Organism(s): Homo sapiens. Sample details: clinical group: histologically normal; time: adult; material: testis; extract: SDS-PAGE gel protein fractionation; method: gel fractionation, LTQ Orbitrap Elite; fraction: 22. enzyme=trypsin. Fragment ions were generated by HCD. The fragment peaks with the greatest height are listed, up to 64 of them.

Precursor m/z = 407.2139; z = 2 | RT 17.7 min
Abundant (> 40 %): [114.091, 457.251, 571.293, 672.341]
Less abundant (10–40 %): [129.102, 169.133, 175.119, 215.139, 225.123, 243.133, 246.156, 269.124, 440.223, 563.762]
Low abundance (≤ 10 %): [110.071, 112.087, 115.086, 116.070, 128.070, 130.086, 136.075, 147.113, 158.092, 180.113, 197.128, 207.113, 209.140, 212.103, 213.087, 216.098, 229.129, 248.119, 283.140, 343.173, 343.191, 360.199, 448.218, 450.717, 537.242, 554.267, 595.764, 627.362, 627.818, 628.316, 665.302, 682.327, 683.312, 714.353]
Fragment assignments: 175.119 y1 +R, 246.156 y2 +A, 360.199 y3 +N, 457.251 y4 +P, 229.129 y4^2, 571.293 y5 +N, 672.341 y6 +T, 243.133 b2 +(+42.01)-VT, 158.092 y1-NH3, 343.173 y3-NH3, 440.223 y4-NH3, 554.267 y5-NH3, 225.123 b2-H2O, 114.091 a1, 215.139 a2, 212.103 internal NP, 216.098 internal TN, 283.140 internal PNA, 112.087 imm. R-NH3
Putative peptide: (+42.01)-VTNPNAR
Chance of being right: 99%
Mods: acetylation on the N-terminus
Calculated mass: 812.4141 Da
Precursor error: -1.0 ppm
Explained intensity: 69%
Source protein: Large ribosomal subunit protein eL32 (RPL32, P62910)
Protein positions: 122-128
Order not fixed by the main ion series: none